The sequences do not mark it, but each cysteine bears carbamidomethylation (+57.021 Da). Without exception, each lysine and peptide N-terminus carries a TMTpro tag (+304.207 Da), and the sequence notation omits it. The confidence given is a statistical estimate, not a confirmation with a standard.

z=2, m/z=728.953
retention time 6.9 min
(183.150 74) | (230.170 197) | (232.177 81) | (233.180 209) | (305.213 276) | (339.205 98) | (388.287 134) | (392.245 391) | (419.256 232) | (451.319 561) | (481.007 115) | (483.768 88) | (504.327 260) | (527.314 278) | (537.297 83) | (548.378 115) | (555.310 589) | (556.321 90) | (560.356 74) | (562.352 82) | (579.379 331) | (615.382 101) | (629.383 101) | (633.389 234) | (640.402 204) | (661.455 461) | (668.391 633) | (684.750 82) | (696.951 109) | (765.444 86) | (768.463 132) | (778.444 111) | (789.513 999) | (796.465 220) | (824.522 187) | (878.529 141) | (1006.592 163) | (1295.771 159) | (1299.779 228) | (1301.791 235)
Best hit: NLTYPLK
Reliability: 0.98
Theoretical neutral mass: 1455.8946 Da
Cleavages seen: 4 of 6
From protein: Interferon-induced GTP-binding protein Mx2 (MX2, P20592)
Residues: 313-319
Neutral mass: 1455.891 Da
Residues the ladder does not order: L2-T3, P5-L6
Peak identities:
intact tag: 305.213
b1: 419.256
y1: 451.319
b3-H2O: 615.382
b3: 633.389
y3: 661.455
b4-H2O: 778.444
y4: 824.522
b6: 1006.592

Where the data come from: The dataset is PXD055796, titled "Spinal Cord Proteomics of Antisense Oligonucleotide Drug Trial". The sample was taken from Homo sapiens. Conditions of this sample: run type: fraction series; material: spinal cord tissue; extract: high-pH reversed-phase peptide fraction; fraction: 23. The protease here was trypsin. Data were collected with HCD fragmentation on Orbitrap Astral.